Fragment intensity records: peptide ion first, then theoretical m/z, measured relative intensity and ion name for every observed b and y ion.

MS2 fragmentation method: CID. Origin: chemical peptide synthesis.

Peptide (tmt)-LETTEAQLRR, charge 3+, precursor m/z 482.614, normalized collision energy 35
175.119 16 y1+
322.204 100 y5++
331.220 3 y2+
343.254 6 b1+
386.725 2 y6++
444.304 9 y3+
472.297 19 b2+
487.773 33 y8++
552.294 11 y9++
572.363 5 y4+
573.345 12 b3+
636.361 52 b9++
643.400 5 y5+
674.392 14 b4+
803.435 36 b5+
874.472 5 b6+
1002.531 3 b7+
1115.615 2 b8+

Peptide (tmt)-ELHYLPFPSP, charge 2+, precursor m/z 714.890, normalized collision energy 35
300.155 27 y3+
443.255 10 b5++
447.224 3 y4+
472.297 1 b2+
491.782 4 b6++
544.277 37 y5+
565.316 25 b7++
609.356 6 b3+
613.842 4 b8++
657.361 39 y6+
772.419 16 b4+
820.424 1 y7+
885.503 100 b5+
982.556 2 b6+
1129.624 52 b7+

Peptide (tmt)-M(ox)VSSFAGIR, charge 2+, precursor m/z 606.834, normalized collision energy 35
175.119 16 y1+
288.203 6 y2+
345.224 12 y3+
377.206 38 b1+
416.262 12 y4+
476.274 18 b2+
563.330 19 y5+
650.362 33 y6+
737.394 70 y7+
797.406 24 b5+
836.462 100 y8+
868.444 36 b6+
925.465 72 b7+
1038.549 49 b8+

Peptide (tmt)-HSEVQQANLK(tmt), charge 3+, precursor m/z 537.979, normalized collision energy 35
245.184 1 y2++
292.156 2 b3++
302.205 1 y3++
337.724 3 y4++
341.690 3 b4++
367.229 2 b1+
376.276 90 y1+
401.753 8 y5++
405.719 20 b5++
465.782 5 y6++
469.748 66 b6++
489.360 21 y2+
505.267 100 b7++
515.316 18 y7++
562.288 47 b8++
583.304 4 b3+
603.403 40 y3+
618.830 64 b9++
674.440 21 y4+
682.372 13 b4+
802.498 7 y5+
810.431 13 b5+
938.489 1 b6+
1009.526 2 b7+

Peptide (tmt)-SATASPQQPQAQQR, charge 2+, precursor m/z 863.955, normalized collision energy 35
303.178 2 y2+
317.202 10 b1+
388.239 14 b2+
431.236 4 y3+
489.287 26 b3+
502.273 6 y4+
540.781 1 y9++
560.324 41 b4+
584.297 1 y10++
619.815 11 y11++
630.332 3 y5+
647.356 73 b5+
727.385 73 y6+
744.409 2 b6+
872.468 10 b7+
983.502 5 y8+
1000.526 64 b8+
1080.554 100 y9+
1167.587 49 y10+
1225.637 8 b10+
1238.624 27 y11+
1296.675 6 b11+
1339.671 23 y12+
1410.708 15 y13+
1424.733 5 b12+
1552.792 10 b13+

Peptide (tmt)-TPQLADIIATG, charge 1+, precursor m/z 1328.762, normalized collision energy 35
556.329 6 b3+
669.413 10 b4+
740.450 14 b5+
855.477 100 b6+
968.561 72 b7+
998.552 12 y10+
1081.646 99 b8+
1152.683 71 b9+
1253.730 48 b10+